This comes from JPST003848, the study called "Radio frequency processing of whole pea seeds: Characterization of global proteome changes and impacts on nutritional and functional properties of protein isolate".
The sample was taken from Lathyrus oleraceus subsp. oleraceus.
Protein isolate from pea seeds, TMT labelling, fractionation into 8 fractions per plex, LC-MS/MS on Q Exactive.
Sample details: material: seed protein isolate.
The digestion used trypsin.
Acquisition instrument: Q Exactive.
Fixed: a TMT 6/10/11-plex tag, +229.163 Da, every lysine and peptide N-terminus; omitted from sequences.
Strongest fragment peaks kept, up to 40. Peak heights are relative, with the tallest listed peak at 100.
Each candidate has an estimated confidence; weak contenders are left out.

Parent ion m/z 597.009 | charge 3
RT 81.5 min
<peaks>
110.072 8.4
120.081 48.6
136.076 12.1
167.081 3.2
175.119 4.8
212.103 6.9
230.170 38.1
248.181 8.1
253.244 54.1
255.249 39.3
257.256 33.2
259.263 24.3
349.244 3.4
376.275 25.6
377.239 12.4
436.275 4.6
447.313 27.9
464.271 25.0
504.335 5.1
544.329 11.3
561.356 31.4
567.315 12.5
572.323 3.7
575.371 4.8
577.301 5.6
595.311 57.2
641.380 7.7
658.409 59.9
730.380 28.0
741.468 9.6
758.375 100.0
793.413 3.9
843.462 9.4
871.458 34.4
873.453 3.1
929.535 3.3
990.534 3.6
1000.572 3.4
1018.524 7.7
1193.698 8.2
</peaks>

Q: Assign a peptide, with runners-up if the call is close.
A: FSMYIFLPNAK (0.99)

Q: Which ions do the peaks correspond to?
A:
ion	m/z
b4	758.38
y4	658.41
b3	595.31
immonium F	120.08
whole tag	230.17
b5	871.46
y3	561.36
a4	730.38
y2	447.31
y1	376.28
b2	464.27
a3	567.32
b1	377.24
immonium Y	136.08
y3-NH3	544.33
a5	843.46
y4-NH3	641.38
b6	1018.52
internal-PN	212.10
b3-H2O	577.30
a2	436.28
a6	990.53
a1	349.24

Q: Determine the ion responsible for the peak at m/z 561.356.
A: That's y3 at m/z 561.356, in other words the last 3 residues (NAK), charge 1+.

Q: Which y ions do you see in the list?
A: y1, y2, y3 and y4.

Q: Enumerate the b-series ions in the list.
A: b1, b2, b3, b4, b5 and b6.

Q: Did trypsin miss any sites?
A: Zero missed sites.